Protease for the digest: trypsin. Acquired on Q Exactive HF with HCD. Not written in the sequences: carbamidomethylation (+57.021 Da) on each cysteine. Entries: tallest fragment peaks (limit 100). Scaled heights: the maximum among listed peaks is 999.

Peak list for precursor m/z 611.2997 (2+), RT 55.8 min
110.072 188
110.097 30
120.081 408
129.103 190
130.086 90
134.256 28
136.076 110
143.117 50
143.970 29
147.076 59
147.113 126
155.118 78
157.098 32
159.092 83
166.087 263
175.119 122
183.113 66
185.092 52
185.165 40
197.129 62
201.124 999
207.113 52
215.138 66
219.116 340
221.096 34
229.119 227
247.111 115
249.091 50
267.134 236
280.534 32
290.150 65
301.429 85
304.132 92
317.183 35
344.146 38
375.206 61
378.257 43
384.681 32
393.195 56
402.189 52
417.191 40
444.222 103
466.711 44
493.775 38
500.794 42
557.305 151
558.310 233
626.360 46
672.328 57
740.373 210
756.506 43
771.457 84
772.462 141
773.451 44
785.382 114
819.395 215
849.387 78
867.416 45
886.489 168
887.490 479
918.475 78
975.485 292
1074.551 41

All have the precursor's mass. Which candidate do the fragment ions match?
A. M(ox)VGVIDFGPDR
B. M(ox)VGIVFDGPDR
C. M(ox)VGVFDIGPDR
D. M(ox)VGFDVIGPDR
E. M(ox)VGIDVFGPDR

Choice C, M(ox)VGVFDIGPDR. Matched b and y fragment ions: 9 for A, 8 for B, 11 for C, 9 for D and 8 for E.

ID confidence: confident
Annotated peaks: {"120.081": "imm F", "175.119": "y1", "183.113": "b2-CH4SO", "219.116": "a2", "247.111": "b2", "290.150": "y2", "304.132": "b3", "444.222": "y4", "557.305": "y5", "672.328": "y6", "819.395": "y7", "918.475": "y8", "975.485": "y9", "1074.551": "y10"}